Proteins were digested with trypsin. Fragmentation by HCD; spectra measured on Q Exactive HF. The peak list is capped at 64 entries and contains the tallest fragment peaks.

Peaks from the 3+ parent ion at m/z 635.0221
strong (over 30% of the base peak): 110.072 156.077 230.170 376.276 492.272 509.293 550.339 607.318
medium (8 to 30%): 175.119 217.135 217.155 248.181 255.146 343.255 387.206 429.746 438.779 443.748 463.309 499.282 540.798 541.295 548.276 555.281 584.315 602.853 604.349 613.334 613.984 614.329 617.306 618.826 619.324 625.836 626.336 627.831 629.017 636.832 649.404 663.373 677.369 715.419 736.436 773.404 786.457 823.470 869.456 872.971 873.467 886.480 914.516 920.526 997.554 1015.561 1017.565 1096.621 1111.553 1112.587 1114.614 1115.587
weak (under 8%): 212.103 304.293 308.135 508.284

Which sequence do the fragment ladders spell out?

The 3+ precursor at m/z 635.0221 corresponds to a neutral mass of 1902.044 Da.

y series, C-terminal end first, starting from the mass of water plus a proton (19.018):
y1 376.276: +357.258 = K(+229.16)
y2 463.309: +87.033 = S
y3 550.339: +87.030 = S
y4 649.404: +99.065 = V
y5 736.436: +87.032 = S
y6 823.470: +87.034 = S
y7 920.526: +97.056 = P
y8 1017.565: +97.039 = P
Last y ion to whole peptide (MH+): 885.49 = a gap of unknown composition

From the N-terminus, the b series, with one proton (1.007) as its origin:
b 773.404: +772.397 = a gap of unknown composition
b 886.480: +113.076 = L/I

Putting the steps together: [gap 772.397]LPPSSVSSK(+229.16). This is not a full sequence. L is written for L/I.

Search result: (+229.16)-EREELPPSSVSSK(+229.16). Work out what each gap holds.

772.397 = (+229.16)-EREE (calculated 772.392)
Whole peptide: calculated 1902.046 Da, measured 1902.044.

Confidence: 99%
Fragment matches: whole tag (230.170); y1 (376.276); b4++ (387.206); b5++ (443.748); y2 (463.309); b6++ (492.272); y8++ (509.293); b7++ (540.798); y3 (550.339); internal PPSSVS (555.281); b8++ (584.315); b9-H2O++ (618.826); b9-NH3++ (619.324); b3-H2O (626.336); b9++ (627.831); precursor-H2O+++ (629.017); y4 (649.404); b10++ (677.369); y5 (736.436); b4 (773.404); y6 (823.470); b5-NH3 (869.456); b5 (886.480); y7 (920.526); y8 (1017.565)